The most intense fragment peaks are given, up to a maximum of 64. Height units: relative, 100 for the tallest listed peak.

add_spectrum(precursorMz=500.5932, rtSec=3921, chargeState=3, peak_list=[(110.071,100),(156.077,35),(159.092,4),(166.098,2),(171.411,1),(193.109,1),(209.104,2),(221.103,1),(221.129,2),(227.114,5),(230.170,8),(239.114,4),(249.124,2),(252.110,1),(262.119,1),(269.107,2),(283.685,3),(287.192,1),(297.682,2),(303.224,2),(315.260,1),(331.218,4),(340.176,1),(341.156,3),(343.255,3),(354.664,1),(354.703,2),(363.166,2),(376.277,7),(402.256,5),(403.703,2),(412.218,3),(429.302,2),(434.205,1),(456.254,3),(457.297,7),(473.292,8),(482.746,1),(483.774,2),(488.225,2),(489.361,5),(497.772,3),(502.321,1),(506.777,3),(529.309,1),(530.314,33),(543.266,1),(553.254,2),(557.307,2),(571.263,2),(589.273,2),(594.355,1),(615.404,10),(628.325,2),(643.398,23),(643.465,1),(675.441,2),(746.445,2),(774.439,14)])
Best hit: (+229.16)-TAAGLMHTFNAH
Confidence: 0.99
Modified residues: a TMT 6/10/11-plex tag on the N-terminus; Formula: C63[13C]4H103N18[15N]O18S; Theoretical neutral mass: 1498.7554 Da; Mass error: +1.6 ppm; Bond coverage: 11 of 11; Observed mass: 1498.758 Da; Cleavage: one end was not made by the enzyme; Order not shown by the fragments: none
Labelled peaks: 110.071 [immonium H], 156.077 [y1], 209.104 [y2-18], 221.103 [int. HT-18], 221.129 [int. TF-28], 227.114 [y2], 230.170 [cleaved tag], 239.114 [int. HT], 249.124 [int. TF], 262.119 [int. FN], 269.107 [int. MH], 303.224 [a1], 331.218 [b1], 341.156 [y3], 354.664 [y6-18^2], 363.166 [int. TFN], 402.256 [b2], 434.205 [int. TFNA], 456.254 [b7^2], 473.292 [b3], 488.225 [y4], 497.772 [b8-18^2], 502.321 [a4], 506.777 [b8^2], 530.314 [b4], 571.263 [y5-18], 589.273 [y5], 615.404 [a5], 628.325 [b10-18^2], 643.398 [b5], 746.445 [a6], 774.439 [b6]

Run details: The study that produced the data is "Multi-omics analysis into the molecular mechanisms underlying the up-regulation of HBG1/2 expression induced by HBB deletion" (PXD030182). Source species: Homo sapiens. The protease here was trypsin. Spectra were acquired by HCD fragmentation; the instrument was LTQ Orbitrap.